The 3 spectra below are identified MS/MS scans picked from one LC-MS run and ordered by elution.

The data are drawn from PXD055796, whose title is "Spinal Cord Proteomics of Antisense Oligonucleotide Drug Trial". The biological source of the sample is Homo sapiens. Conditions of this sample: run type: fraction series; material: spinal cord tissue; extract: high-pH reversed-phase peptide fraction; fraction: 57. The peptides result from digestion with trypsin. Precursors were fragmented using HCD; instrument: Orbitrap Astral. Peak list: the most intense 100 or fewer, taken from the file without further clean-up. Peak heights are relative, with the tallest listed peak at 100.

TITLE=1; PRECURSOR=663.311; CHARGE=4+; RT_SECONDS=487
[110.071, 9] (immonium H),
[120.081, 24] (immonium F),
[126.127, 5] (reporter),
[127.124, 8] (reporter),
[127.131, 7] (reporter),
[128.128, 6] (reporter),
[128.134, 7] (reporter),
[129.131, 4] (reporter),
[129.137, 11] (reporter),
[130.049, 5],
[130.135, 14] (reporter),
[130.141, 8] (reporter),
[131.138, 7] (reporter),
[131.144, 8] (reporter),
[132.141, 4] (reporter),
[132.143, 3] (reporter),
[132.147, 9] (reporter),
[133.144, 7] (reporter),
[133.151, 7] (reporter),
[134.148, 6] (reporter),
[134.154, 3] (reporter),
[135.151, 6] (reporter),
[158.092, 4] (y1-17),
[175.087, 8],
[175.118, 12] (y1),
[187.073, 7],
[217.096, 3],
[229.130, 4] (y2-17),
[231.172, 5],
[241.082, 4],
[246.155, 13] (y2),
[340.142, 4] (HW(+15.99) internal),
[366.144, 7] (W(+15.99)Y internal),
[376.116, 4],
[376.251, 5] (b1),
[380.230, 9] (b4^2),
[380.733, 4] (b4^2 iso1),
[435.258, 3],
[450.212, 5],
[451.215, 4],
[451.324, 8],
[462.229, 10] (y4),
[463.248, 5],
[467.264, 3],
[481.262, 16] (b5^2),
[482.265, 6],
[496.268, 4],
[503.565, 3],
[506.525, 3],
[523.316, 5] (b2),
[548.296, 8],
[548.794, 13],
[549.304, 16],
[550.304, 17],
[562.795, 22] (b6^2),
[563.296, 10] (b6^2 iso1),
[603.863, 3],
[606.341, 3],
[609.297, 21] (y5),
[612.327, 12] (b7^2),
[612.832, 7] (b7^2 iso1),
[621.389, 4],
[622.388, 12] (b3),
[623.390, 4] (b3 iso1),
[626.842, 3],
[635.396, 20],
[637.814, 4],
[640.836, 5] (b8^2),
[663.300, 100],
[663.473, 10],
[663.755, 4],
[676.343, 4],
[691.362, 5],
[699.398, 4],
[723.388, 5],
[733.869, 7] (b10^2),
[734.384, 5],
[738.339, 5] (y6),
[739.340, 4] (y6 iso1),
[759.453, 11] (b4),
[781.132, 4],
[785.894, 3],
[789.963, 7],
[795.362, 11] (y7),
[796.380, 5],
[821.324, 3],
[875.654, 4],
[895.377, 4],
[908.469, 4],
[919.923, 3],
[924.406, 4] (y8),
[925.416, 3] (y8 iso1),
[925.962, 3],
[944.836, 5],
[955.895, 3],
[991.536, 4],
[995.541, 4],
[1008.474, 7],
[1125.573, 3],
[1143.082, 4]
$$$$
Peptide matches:
1. (+304.21)-AFVHW(+15.99)YVGEGMEEGEFSEAR (very high)
Calculated mass: 2649.2130 Da
Measured neutral mass: 2649.215 Da

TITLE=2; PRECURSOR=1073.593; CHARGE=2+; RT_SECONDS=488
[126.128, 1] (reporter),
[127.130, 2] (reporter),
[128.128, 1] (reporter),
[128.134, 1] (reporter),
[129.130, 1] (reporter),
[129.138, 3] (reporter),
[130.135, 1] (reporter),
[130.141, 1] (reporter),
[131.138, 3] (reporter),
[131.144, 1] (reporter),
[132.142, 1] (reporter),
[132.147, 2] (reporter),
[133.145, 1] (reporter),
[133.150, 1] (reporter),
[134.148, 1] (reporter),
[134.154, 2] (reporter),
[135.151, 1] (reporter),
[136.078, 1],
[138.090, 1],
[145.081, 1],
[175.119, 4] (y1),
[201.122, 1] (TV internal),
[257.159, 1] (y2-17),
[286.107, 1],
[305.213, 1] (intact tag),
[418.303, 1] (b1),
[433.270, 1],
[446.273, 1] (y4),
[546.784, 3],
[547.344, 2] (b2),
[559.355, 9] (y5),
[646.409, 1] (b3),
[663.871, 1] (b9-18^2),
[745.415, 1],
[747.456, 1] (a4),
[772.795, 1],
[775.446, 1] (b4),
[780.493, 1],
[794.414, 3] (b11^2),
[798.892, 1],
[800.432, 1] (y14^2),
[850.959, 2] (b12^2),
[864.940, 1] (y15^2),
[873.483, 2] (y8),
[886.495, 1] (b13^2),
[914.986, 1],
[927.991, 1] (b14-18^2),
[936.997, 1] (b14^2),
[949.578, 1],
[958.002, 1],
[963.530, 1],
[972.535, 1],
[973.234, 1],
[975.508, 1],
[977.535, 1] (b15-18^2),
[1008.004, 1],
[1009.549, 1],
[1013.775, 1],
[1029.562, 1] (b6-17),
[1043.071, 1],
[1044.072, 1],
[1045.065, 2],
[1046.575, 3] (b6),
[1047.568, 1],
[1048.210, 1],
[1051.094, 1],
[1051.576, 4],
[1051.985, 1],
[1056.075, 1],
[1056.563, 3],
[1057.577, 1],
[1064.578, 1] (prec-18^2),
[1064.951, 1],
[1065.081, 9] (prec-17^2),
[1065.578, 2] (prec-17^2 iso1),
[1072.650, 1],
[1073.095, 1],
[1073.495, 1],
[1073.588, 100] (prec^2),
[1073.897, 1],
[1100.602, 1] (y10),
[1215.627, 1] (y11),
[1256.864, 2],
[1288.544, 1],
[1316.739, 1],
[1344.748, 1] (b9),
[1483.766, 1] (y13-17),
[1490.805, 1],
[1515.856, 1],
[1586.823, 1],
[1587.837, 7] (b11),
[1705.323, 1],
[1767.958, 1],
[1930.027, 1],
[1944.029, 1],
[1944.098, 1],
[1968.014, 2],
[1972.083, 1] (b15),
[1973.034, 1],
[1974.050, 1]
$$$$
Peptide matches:
1. (+304.21)-LEVERDNLAQDLATVR (very high)
Calculated mass: 2145.1714 Da
Measured neutral mass: 2145.171 Da

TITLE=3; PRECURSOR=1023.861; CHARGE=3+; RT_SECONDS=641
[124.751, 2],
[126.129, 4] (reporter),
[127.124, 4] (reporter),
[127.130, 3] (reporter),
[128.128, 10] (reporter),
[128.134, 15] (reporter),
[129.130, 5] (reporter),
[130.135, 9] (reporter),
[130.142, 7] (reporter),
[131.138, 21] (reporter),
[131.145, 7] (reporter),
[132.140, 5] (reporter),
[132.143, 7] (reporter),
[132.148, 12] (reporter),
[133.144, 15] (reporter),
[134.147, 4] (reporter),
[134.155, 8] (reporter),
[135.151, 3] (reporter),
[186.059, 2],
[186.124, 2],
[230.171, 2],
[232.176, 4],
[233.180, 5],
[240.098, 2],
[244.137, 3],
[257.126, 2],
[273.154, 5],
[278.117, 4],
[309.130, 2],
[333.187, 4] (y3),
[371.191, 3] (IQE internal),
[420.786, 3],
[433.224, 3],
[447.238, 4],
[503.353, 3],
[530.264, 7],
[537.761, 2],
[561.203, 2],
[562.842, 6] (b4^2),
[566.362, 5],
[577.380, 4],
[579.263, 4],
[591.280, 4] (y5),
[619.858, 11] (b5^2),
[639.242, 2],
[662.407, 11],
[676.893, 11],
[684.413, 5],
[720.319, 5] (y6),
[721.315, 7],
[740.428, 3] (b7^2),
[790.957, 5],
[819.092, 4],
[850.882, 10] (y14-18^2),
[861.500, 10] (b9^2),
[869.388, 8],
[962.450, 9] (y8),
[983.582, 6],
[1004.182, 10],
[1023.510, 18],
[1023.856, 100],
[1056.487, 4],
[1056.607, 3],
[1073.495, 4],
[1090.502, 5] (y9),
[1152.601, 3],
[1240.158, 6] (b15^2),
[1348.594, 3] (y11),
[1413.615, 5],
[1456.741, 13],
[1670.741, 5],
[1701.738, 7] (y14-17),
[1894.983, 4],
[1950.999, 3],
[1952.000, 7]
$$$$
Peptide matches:
1. (+304.21)-K(+304.21)MQQNIQELEEQLEEEESAR (high)
Calculated mass: 3068.5581 Da
Measured neutral mass: 3068.561 Da